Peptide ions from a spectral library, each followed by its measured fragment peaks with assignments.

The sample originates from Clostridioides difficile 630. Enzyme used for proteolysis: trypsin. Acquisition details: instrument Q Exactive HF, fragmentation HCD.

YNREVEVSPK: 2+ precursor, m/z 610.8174
120.081=19
129.103=62 = y1-H2O+
130.087=20 = y1-NH3+
136.076=25 = Imm-Y
147.113=38 = y1+
149.045=7
167.056=5
185.092=3 = internal SP
210.659=8
221.084=18
226.156=26 = y2-H2O+
228.134=10
239.095=17
240.096=5
244.166=100 = y2+
285.010=22
299.062=20
300.061=8
331.198=30 = y3+
355.070=78
412.256=3 = y4-H2O+
415.037=6
418.995=6
430.266=12 = y4+
434.212=6 = b3+
563.255=5 = b4+
601.810=12 = precursor-H2O++
662.325=8 = b5+
763.374=7 = a6+
784.441=4
791.369=71 = b6+
842.447=5
862.442=11 = a7+
872.427=7 = b7-H2O+
890.437=30 = b7+
933.482=8
947.463=11
949.473=37 = a8+
959.458=32 = b8-H2O+
977.468=75 = b8+
Reliability: high

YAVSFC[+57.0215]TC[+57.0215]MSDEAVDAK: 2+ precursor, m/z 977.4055
120.081=16 = Imm-F
129.103=8 = y1-H2O+
133.043=14 = Imm-C(cam)
136.076=34 = Imm-Y
147.113=10 = y1+
157.134=7
187.108=10 = internal VS
207.113=52 = a2+
210.178=9
218.150=25 = y2+
235.108=100 = b2+
289.155=6
316.165=9 = b3-H2O+
333.177=32 = y3+
380.159=11
395.138=8 = internal SFC[+57.0215]
398.171=7
403.199=15 = b4-H2O+
421.207=9 = b4+
432.246=13 = y4+
451.197=10
469.206=8
503.284=19 = y5+
573.338=13
632.327=15 = y6+
747.353=11 = y7+
834.384=31 = y8+
965.422=20 = y9+
986.490=57
1100.537=27
1125.460=28 = y10+
1126.447=8
1213.610=7
1226.506=39 = y11+
1270.643=27
1383.737=9
1386.536=33 = y12+
1533.610=13 = y13+
1620.639=20 = y14+
1621.619=10 = b14+
Reliability: high

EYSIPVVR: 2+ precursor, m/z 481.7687
120.081=10
127.123=1
129.102=4
130.086=4
136.076=14 = Imm-Y
143.118=3
147.113=3
155.118=6
169.133=4 = internal PV-CO
173.129=7
175.119=12 = y1+
197.129=7 = internal PV
199.181=13
202.087=3
214.155=3
216.098=2
228.133=3
233.165=4
235.658=9 = y4++
247.108=13
257.160=5 = y2-NH3+
265.118=24 = a2+
274.186=4 = y2+
275.102=9 = b2-H2O+
293.113=4 = b2+
296.197=3 = internal PVV
305.986=3
344.124=9
362.135=9 = b3-H2O+
373.255=4 = y3+
408.224=4
429.216=7
453.284=10 = y4-NH3+
470.309=100 = y4+
583.397=6 = y5+
670.425=35 = y6+
702.377=3
719.375=3
736.396=9
849.486=3
Reliability: high

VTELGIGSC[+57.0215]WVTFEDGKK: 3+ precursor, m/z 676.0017
102.055=13 = Imm-E
120.081=100 = Imm-F
128.107=36
129.102=25 = y1-H2O+
130.065=14
133.043=13 = Imm-C(cam)
143.118=27
147.113=16 = y1+
159.092=38 = Imm-W
173.129=49 = a2+
183.113=61 = b2-H2O+
201.124=33 = b2+
203.102=15
215.140=14
221.129=17 = internal TF-CO
231.095=20
249.124=18 = internal TF
287.081=11 = internal GSC[+57.0215]-H2O
305.093=14 = internal GSC[+57.0215]
312.155=47 = b3-H2O+
330.166=13 = b3+
332.229=26 = y3+
447.257=19 = y4+
576.299=20 = y5+
601.375=17
688.408=17
689.410=18
707.327=25 = y12++
723.369=33 = y6+
788.482=14
792.378=20 = y14++
824.415=90 = y7+
848.919=11 = y15++
923.483=51 = y8+
973.541=14
974.539=41
1075.589=22
1109.568=38 = y9+
1269.598=13 = y10+
1413.645=33 = y12+
Reliability: high

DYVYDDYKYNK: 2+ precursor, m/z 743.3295
102.055=3
120.081=3
129.103=28 = y1-H2O+
130.087=5 = y1-NH3+
136.076=40 = Imm-Y
147.113=5 = y1+
205.098=2
235.145=14 = internal YV-CO
251.103=100 = a2+
261.156=10 = y2+
263.138=3 = internal YV
279.098=63 = b2+
284.124=4
292.166=3 = internal YK
305.975=5
315.746=2
316.529=3
333.145=4
378.167=12 = b3+
387.133=3
394.126=13 = internal YDD
398.661=2
424.218=10 = y3+
440.895=2
529.192=3
552.315=5 = y4+
554.747=3 = y8++
557.190=4 = internal YDDY
565.137=3
685.284=9
715.374=5 = y5+
830.396=5 = y6+
848.345=11
945.436=21 = y7+
946.427=5
1091.460=4 = y8-NH3+
1108.501=33 = y8+
1207.554=9 = y9+
1208.539=3
Reliability: high